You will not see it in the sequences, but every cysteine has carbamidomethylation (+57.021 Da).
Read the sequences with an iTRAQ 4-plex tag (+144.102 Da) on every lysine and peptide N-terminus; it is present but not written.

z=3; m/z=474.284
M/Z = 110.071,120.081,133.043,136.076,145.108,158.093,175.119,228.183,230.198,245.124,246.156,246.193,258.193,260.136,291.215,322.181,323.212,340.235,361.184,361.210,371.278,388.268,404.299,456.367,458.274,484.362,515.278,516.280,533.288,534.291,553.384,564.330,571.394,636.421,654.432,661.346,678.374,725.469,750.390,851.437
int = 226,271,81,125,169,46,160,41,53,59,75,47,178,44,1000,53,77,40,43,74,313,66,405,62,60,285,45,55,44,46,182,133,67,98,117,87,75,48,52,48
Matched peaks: 133.043: Imm-C(cam), 145.108: whole tag, 230.198: a1, 258.193: b1, 291.215: y1, 371.278: b2, 404.299: y2, 456.367: a3, 484.362: b3, 553.384: b4-H2O, 564.330: y3, 571.394: b4, 654.432: b5-H2O, 661.346: y4-NH3, 678.374: y4, 725.469: b6-H2O
Candidate sequences:
- LILSTANCLK (99%)
Monoisotopic mass: 1419.8363 Da; Bonds covered: 8 of 9; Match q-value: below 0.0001; Observed mass: 1419.830 Da; Order not shown by the fragments: T5-A6

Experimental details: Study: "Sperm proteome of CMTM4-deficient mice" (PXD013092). The sample was taken from Mus musculus. The sample: material: sperm; itraq mix: Cmtm4 knockout and wild type. Digestion was done with trypsin. Analysis was carried out on Q Exactive.